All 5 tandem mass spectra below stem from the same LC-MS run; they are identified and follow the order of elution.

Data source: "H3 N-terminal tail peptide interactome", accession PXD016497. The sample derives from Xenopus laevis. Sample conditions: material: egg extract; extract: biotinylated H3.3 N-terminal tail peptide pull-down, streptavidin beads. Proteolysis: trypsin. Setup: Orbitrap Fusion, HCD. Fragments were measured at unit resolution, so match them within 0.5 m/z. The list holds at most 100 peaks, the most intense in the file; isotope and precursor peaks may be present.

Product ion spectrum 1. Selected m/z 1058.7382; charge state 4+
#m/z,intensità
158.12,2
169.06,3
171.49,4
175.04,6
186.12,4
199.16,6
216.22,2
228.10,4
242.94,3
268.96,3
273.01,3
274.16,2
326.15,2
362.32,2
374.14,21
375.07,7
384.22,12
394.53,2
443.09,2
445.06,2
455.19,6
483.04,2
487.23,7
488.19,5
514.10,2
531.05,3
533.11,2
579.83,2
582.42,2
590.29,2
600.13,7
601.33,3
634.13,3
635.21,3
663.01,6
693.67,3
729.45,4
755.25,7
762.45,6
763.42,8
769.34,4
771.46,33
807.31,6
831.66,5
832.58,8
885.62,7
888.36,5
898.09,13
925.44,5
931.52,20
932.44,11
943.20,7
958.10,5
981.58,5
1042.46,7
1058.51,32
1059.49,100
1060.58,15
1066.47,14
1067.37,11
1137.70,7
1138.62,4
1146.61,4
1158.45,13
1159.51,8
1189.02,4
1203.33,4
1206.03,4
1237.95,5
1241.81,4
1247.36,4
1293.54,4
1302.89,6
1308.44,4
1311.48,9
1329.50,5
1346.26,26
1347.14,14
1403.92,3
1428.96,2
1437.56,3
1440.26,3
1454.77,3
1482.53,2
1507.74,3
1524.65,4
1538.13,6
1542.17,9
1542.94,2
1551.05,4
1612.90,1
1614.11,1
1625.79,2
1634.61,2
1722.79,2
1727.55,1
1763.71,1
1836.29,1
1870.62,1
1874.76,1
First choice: SNQSNKYEDPASNSEVTHSQSNSQAPTGQVQSDEIIAQR
P(correct): 90%
Chemical formula: C171H271N55O71; Explained intensity: 37%; Measured neutral mass: 4230.924 Da; Order not shown by the fragments: S1-N5, K6-D9, P10-V16, T17-N22, P26-Q29, V30-Q31, S32-D33, A37-Q38
Ion assignments:
  175.04 y1+
  374.14 y3+
  487.23 y4+
  600.13 y5+
  729.45 y6+
  931.52 y8+
  1158.45 y10+
  579.83 y10++
  771.46 y14++
  1612.90 y15+
  1241.81 y23++
  531.05 b5+
  1066.47 b9+
  1203.33 b22++
  831.66 b23+++
  1346.26 b25++
  1538.13 b29++
  158.12 y1-NH3+
  1042.46 y9-NH3+
  1524.65 y14-NH3+
  514.10 b5-NH3+
  1634.61 b15-NH3+
  1293.54 a12+
  898.09 b25+++ or y25-H2O+++
  375.07 y3+ 13C
  932.44 y8+ 13C
  1067.37 b9+ 13C
  1159.51 y10+ 13C

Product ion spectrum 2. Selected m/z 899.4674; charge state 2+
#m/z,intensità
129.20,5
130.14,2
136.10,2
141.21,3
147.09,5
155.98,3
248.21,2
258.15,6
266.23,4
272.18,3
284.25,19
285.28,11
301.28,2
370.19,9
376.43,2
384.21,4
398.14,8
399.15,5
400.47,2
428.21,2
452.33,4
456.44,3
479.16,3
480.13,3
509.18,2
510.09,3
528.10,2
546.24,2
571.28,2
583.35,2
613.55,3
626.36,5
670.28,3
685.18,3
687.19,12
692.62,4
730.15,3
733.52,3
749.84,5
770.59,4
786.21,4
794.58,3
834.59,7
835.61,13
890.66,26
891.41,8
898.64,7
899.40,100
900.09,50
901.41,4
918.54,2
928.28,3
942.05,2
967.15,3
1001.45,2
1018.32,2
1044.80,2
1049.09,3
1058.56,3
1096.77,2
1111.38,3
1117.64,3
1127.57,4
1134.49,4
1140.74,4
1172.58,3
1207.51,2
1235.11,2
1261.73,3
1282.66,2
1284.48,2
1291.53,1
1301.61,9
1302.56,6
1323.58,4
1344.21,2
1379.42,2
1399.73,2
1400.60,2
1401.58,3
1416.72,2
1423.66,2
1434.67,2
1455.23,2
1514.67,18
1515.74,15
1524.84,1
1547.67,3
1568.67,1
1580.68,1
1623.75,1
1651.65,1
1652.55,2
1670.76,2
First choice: LGNLVENNERIFDHK
P(correct): 99%
Chemical formula: C78H124N24O25; Explained intensity: 28%; Measured neutral mass: 1796.920 Da; Order not shown by the fragments: L1-L4, N8-I11
Ion assignments:
  147.09 y1+
  284.25 y2+
  546.24 y4+
  1058.56 y8+
  1172.58 y9+
  1301.61 y10+
  1400.60 y11+
  398.14 b4+
  626.36 b6+
  1399.73 b12+
  1514.67 b13+
  1651.65 b14+
  129.20 y1-H2O+
  266.23 y2-H2O+
  1284.48 y10-NH3+
  479.16 b5-H2O+
  370.19 a4+
  1623.75 a14+
  890.66 precursor-H2O++
  1302.56 y10+ 13C
  1515.74 b13+ 13C

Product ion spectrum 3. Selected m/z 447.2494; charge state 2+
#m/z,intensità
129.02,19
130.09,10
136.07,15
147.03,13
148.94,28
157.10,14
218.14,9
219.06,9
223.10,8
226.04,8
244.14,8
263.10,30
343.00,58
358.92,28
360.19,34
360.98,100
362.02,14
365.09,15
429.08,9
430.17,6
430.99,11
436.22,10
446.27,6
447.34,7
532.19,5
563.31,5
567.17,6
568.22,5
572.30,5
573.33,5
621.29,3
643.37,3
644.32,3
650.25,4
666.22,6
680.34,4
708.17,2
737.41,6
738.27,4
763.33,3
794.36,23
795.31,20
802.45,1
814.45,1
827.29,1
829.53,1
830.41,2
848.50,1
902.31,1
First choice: VGGLMAFAK
P(correct): 99%
Chemical formula: C41H68N10O10S; Explained intensity: 22%; Measured neutral mass: 892.484 Da; Order not shown by the fragments: none
Ion assignments:
  147.03 y1+
  218.14 y2+
  365.09 y3+
  436.22 y4+
  219.06 y4++
  567.17 y5+
  680.34 y6+
  737.41 y7+
  794.36 y8+
  157.10 b2+
  129.02 a2+ or y1-H2O+

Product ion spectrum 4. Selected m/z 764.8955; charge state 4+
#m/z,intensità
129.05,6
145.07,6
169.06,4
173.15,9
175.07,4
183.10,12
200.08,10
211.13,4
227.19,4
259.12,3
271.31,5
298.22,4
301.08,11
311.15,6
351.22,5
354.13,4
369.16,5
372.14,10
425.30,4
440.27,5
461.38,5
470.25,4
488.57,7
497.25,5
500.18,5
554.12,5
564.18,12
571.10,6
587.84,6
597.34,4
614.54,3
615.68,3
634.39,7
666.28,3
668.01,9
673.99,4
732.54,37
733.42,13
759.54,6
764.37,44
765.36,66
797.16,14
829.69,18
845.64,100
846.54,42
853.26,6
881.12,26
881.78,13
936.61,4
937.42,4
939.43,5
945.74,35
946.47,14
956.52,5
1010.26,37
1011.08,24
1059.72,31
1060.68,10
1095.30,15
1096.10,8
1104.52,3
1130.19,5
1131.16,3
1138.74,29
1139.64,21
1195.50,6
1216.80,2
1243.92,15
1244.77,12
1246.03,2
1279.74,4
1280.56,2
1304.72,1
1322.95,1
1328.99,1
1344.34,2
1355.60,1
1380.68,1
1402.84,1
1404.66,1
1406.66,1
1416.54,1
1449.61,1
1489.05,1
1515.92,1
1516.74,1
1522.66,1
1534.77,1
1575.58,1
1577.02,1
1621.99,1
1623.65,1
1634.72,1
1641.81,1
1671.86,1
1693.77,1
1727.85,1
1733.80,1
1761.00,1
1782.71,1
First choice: TAQAQAPISAVEEAPEPVHTGGVYRPPGAR
P(correct): 99%
Chemical formula: C133H210N40O43; Explained intensity: 52%; Measured neutral mass: 3055.553 Da; Order not shown by the fragments: T1-A2, P7-I8, P15-V18, H19-R25, P26-A29
Ion assignments:
  175.07 y1+
  497.25 y5+
  634.39 y12++
  845.64 y16++
  564.18 y16+++
  1761.00 y17+
  881.12 y17++
  587.84 y17+++
  945.74 y18++
  1010.26 y19++
  673.99 y19+++
  1059.72 y20++
  1095.30 y21++
  1138.74 y22++
  759.54 y22+++
  1243.92 y24++
  829.69 y24+++
  853.26 y25+++
  173.15 b2+
  301.08 b3+
  372.14 b4+
  500.18 b5+
  571.10 b6+
  939.43 b10+
  936.61 y18-H2O++
  354.13 b4-H2O+
  145.07 a2+
  732.54 y14++ or b15++
  797.16 y15++ or y23+++

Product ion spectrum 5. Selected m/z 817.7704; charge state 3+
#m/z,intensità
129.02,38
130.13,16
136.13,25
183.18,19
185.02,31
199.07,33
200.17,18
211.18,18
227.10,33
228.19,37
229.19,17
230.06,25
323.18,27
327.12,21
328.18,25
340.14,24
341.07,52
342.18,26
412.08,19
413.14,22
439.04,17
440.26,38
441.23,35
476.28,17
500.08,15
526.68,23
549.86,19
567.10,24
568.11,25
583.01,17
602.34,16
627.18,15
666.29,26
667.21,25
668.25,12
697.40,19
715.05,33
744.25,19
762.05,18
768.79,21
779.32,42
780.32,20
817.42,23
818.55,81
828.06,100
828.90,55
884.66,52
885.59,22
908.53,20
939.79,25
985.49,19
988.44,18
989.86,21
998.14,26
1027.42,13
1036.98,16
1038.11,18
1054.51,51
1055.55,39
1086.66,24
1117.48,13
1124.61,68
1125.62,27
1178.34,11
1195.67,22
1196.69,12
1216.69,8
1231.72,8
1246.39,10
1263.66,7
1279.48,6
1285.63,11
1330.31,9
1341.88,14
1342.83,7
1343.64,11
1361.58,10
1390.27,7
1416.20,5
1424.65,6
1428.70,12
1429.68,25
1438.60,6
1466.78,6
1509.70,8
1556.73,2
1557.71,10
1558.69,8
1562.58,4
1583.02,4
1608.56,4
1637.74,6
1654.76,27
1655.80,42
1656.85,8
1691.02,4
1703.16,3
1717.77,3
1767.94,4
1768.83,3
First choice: QTQVQVLPESGETPLFKQFFK
P(correct): 99%
Chemical formula: C114H175N27O33; Explained intensity: 30%; Measured neutral mass: 2450.289 Da; Order not shown by the fragments: Q1-T2, Q3-V4, Q5-V6, S10-T13, P14-F16, K17-K21
Ion assignments:
  697.40 y5+
  1054.51 y8+
  1428.70 y12+
  715.05 y12++
  1557.71 y13+
  779.32 y13++
  1654.76 y14+
  828.06 y14++
  1767.94 y15+
  884.66 y15++
  998.14 y17++
  230.06 b2+
  129.02 y1-H2O+
  1637.74 y14-NH3+
  340.14 b3-H2O+
  341.07 b3-NH3+
  568.11 b5-NH3+
  666.29 b6-H2O+
  1279.48 b12-NH3+
  1055.55 y8+ 13C
  1558.69 y13+ 13C
  1768.83 y15+ 13C